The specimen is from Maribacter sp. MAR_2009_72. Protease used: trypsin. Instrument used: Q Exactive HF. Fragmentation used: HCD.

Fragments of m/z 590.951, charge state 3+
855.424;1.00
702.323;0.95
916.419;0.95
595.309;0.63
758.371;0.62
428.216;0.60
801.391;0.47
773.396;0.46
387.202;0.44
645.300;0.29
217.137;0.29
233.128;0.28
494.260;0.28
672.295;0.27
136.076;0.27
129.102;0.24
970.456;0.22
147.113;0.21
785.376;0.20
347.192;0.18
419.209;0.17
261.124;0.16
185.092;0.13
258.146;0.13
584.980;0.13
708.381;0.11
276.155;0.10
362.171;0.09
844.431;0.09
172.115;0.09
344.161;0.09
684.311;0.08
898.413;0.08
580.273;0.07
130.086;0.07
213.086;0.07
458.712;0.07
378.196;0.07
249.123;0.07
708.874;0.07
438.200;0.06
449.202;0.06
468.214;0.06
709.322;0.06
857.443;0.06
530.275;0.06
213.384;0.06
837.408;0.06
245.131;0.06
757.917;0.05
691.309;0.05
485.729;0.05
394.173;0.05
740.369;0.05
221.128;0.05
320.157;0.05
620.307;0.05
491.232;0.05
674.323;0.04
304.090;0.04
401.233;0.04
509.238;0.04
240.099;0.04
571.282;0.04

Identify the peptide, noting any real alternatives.
MIREDGVDPYTFAEK
Confidence: 99%

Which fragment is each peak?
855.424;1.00 y7
702.323;0.95 b6
916.419;0.95 b8
595.309;0.63 y5
758.371;0.62 y6
428.216;0.60 y7^2+
801.391;0.47 b7
773.396;0.46 a7
387.202;0.44 ?
645.300;0.29 b5
217.137;0.29 a2
233.128;0.28 PY-CO internal
494.260;0.28 y4
672.295;0.27 ?
136.076;0.27 Imm-Y
129.102;0.24 y1-H2O
970.456;0.22 y8
147.113;0.21 y1
785.376;0.20 ?
347.192;0.18 y3
419.209;0.17 y7-H2O^2+
261.124;0.16 PY internal
185.092;0.13 DP-CO internal
258.146;0.13 y2-H2O
584.980;0.13 ?
708.381;0.11 ?
276.155;0.10 y2
362.171;0.09 PYT internal
844.431;0.09 ?
172.115;0.09 ?
344.161;0.09 PYT-H2O internal
684.311;0.08 b6-H2O
898.413;0.08 b8-H2O
580.273;0.07 PYTFA internal
130.086;0.07 y1-NH3
213.086;0.07 DP internal
458.712;0.07 b8^2+
378.196;0.07 ?
249.123;0.07 TF internal
708.874;0.07 ?
438.200;0.06 ?
449.202;0.06 TFAE internal
468.214;0.06 ?
709.322;0.06 PYTFAE internal
857.443;0.06 ?
530.275;0.06 b4
213.384;0.06 ?
837.408;0.06 y7-H2O
245.131;0.06 b2
757.917;0.05 ?
691.309;0.05 ?
485.729;0.05 y8^2+
394.173;0.05 ?
740.369;0.05 ?
221.128;0.05 TF-CO internal
320.157;0.05 TFA internal
620.307;0.05 ?
491.232;0.05 ?
674.323;0.04 a6
304.090;0.04 ?
401.233;0.04 b3
509.238;0.04 PYTF internal
240.099;0.04 ?
571.282;0.04 ?